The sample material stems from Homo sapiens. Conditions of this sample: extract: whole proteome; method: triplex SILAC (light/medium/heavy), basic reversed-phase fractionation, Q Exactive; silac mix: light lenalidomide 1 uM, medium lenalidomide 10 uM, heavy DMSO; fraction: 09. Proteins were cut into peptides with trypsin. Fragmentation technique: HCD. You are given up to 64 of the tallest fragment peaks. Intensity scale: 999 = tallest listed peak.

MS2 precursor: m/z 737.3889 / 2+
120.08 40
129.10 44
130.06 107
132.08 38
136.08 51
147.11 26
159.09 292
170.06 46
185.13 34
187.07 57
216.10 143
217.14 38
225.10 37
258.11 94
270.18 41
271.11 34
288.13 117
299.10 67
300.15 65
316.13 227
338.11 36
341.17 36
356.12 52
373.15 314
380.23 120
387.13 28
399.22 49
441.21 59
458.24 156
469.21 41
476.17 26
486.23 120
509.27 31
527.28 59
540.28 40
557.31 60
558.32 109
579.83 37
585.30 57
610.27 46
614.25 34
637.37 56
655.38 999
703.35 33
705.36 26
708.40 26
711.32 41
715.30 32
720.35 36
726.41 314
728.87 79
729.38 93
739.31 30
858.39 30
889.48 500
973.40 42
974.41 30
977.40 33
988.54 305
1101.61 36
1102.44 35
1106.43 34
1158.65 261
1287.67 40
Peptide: WEGLVYAPPGKEK [99%]
Chemical formula: C70H104N16O19 | Cleavages seen: 8 of 12 | Organism: Homo sapiens | Neutral mass: 1472.763 Da | Stretches of unproven order: W1-E2, P9-E12
Labelled peaks: 129.10 y1-18; 136.08 immonium Y; 147.11 y1; 159.09 immonium W; 187.07 internal EG; 270.18 internal GLV; 288.13 a2; 300.15 internal EGL; 316.13 b2; 373.15 b3; 380.23 internal PPGK; 399.22 internal EGLV; 458.24 a4; 486.23 b4; 509.27 internal PPGKE; 558.32 y5; 579.83 y11(2+); 585.30 b5; 637.37 y6-18; 655.38 y6; 708.40 y7-18; 726.41 y7; 728.87 p-17(2+); 729.38 p-17(2+) M+1; 889.48 y8; 988.54 y9; 1158.65 y11